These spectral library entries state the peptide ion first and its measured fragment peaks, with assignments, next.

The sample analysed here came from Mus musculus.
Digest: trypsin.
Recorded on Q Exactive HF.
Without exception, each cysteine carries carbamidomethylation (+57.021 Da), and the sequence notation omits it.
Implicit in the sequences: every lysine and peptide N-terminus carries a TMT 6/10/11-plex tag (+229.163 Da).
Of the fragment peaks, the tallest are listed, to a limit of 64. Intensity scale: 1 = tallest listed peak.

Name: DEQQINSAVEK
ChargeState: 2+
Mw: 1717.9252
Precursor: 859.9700
#mass;intensity;ion
110.072;0.034;
173.150;0.070;
175.119;0.087;
176.160;0.075;
186.153;0.056;
188.160;0.094;
229.167;0.029;
230.171;1.000;cleaved tag
240.098;0.045;
247.197;0.060;
248.181;0.040;
273.120;0.029;int NSA
273.213;0.118;
288.203;0.029;
313.243;0.026;
316.219;0.041;
344.214;0.250;
345.197;0.382;b(1)
376.276;0.406;y(1)
390.235;0.122;
429.303;0.124;
446.245;0.184;a(2)
457.298;0.377;
474.241;0.295;b(2)
487.310;0.043;y(2)-H2O
491.267;0.047;
505.319;0.260;y(2)
528.371;0.046;
556.367;0.215;
574.305;0.120;a(3)
574.379;0.029;
602.299;0.345;b(3)
604.388;0.157;y(3)
619.327;0.120;
675.425;0.132;y(4)
702.364;0.217;a(4)
714.475;0.054;
730.358;0.561;b(4)
759.494;0.164;
762.458;0.131;y(5)
815.447;0.082;a(5)
842.474;0.042;
843.441;0.189;b(5)
851.457;0.068;parent-NH3²⁺
876.501;0.209;y(6)
957.487;0.153;b(6)
989.586;0.104;y(7)
1016.525;0.052;a(7)
1026.510;0.041;b(7)-H2O
1027.494;0.026;b(7)-NH3
1044.519;0.109;b(7)
1087.559;0.033;a(8)
1097.546;0.044;b(8)-H2O
1098.537;0.051;b(8)-NH3
1115.555;0.111;b(8)
1117.649;0.029;y(8)
1214.624;0.067;b(9)
1343.654;0.035;
1374.749;0.025;y(10)
1544.775;0.033;
1546.795;0.030;
1560.800;0.029;
1561.806;0.074;
1564.813;0.059;
Conf.: very high

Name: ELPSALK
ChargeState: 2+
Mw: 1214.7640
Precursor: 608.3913
#mass;intensity;ion
110.072;0.146;
136.076;0.037;
143.082;0.031;
143.118;0.058;
155.082;0.135;
158.093;0.039;
169.134;0.093;
171.077;0.050;
173.150;0.081;
175.119;0.131;
175.156;0.037;
176.160;0.079;
183.149;0.064;
186.153;0.067;
188.160;0.086;
197.129;0.052;
230.171;0.950;cleaved tag
238.119;0.049;int PSA-H2O
248.181;0.042;
256.129;0.100;int PSA
274.188;0.165;
323.208;0.055;
331.218;0.384;a(1)
341.219;0.036;
343.255;0.043;
351.203;0.036;
358.210;0.032;
359.213;1.000;b(1)
369.213;0.055;int LPSA
376.276;0.489;y(1)
402.220;0.034;
442.242;0.031;
444.303;0.211;a(2)
457.298;0.046;
472.297;0.348;b(2)
487.309;0.035;
489.360;0.164;y(2)
505.319;0.041;
515.302;0.049;
555.288;0.037;
560.398;0.104;y(3)
569.352;0.038;b(3)
587.356;0.052;
589.367;0.032;
590.366;0.046;
612.312;0.056;
628.389;0.036;a(4)
630.331;0.058;
634.364;0.060;
647.431;0.136;y(4)
656.382;0.093;b(4)
687.350;0.075;
699.425;0.054;a(5)
727.420;0.129;b(5)
733.434;0.051;
744.483;0.540;y(5)
840.506;0.049;b(6)
857.569;0.113;y(6)
864.472;0.044;
986.610;0.038;
1057.655;0.060;
1058.650;0.148;
1060.664;0.095;
1061.662;0.133;
Conf.: very high

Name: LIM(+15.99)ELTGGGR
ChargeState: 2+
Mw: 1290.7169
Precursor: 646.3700
#mass;intensity;ion
102.056;0.070;E immonium
110.072;0.120;
112.088;0.096;R-NH3 immonium
115.087;0.066;
116.071;0.072;
120.081;0.081;
136.076;0.303;
158.093;0.204;y(1)-NH3
173.150;0.061;
175.119;0.286;y(1)
176.160;0.055;
186.153;0.059;
188.160;0.087;
197.129;0.059;
215.115;0.053;y(2)-NH3
230.171;1.000;cleaved tag
232.141;0.051;y(2)
262.185;0.148;
272.136;0.076;y(3)-NH3
273.213;0.089;
288.204;0.092;
301.244;0.062;
315.260;0.327;a(1)
326.170;0.069;
329.158;0.094;y(4)-NH3
329.239;0.110;
343.255;0.429;b(1)
345.197;0.053;
346.184;0.124;y(4)
376.277;0.213;
400.277;0.201;
428.344;0.371;a(2)
430.205;0.105;y(5)-NH3
447.233;0.066;y(5)
456.340;0.207;b(2)
460.225;0.067;
471.349;0.053;
490.323;0.052;
499.345;0.287;
501.241;0.063;
539.377;0.103;b(3)-CH4SO
560.316;0.193;y(6)
571.349;0.097;
586.338;0.054;
598.414;0.126;
614.369;0.519;parent-CH4SO²⁺
618.382;0.084;
619.340;0.074;
640.425;0.066;
668.420;0.271;b(4)-CH4SO
671.350;0.082;y(7)-H2O
681.450;0.073;
689.359;0.104;y(7)
699.461;0.055;
718.412;0.058;
732.419;0.055;b(4)
772.398;0.227;y(8)-CH4SO
781.505;0.087;b(5)-CH4SO
885.482;0.195;y(9)-CH4SO
998.565;0.109;
1069.603;0.112;
1070.603;0.339;
1072.612;0.223;
1073.612;0.235;
Conf.: very high

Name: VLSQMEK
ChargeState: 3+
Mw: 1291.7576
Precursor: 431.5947
#mass;intensity;ion
102.056;0.151;E immonium
104.053;0.209;M immonium
110.072;0.224;
186.792;0.129;
198.087;0.123;
214.649;0.639;
230.171;1.000;cleaved tag
246.735;0.132;
301.244;0.313;a(1)
302.564;0.492;
310.110;0.131;
326.913;0.149;
327.766;0.141;
329.239;0.934;b(1)
360.235;0.196;
376.277;0.790;y(1)
442.323;0.832;b(2)
487.309;0.192;y(2)-H2O
505.318;0.654;y(2)
511.344;0.566;b(3)-H2O
529.355;0.223;b(3)
546.383;0.169;
656.042;0.143;
657.411;0.240;b(4)
Conf.: very high

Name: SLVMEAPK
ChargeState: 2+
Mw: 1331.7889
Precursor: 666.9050
#mass;intensity;ion
100.104;0.018;
101.072;0.029;
110.072;0.098;
120.081;0.049;
124.087;0.016;
173.150;0.086;
175.119;0.049;
175.157;0.019;
176.160;0.075;
183.149;0.017;
186.153;0.086;
188.160;0.109;
213.161;0.015;int LV
229.167;0.031;
230.171;1.000;cleaved tag
231.114;0.062;
248.181;0.017;
249.124;0.016;
259.109;0.014;
261.091;0.036;int ME
262.184;0.016;
273.213;0.014;
287.193;0.018;
289.208;0.149;a(1)
299.192;0.033;
303.178;0.035;
315.203;0.046;
316.201;0.081;
317.203;0.529;b(1)
318.211;0.058;
332.128;0.033;int MEA
345.198;0.041;
376.276;0.309;y(1)
386.261;0.043;
402.292;0.235;a(2)
412.277;0.065;b(2)-H2O
430.287;0.542;b(2)
472.327;0.038;
473.329;0.997;y(2)
501.361;0.135;a(3)
503.264;0.015;
528.359;0.015;
529.356;0.458;b(3)
542.352;0.014;
543.355;0.017;
544.366;0.261;y(3)
632.403;0.037;a(4)
655.400;0.047;y(4)-H2O
660.396;0.307;b(4)
673.410;0.099;y(4)
713.398;0.049;
759.432;0.016;
760.435;0.019;
761.444;0.128;a(5)
789.439;0.493;b(5)
804.449;0.163;y(5)
832.481;0.054;a(6)
860.477;0.237;b(6)
903.520;0.083;y(6)
1103.635;0.016;
1174.670;0.032;
1175.679;0.067;
1177.673;0.048;
1178.676;0.059;
Conf.: very high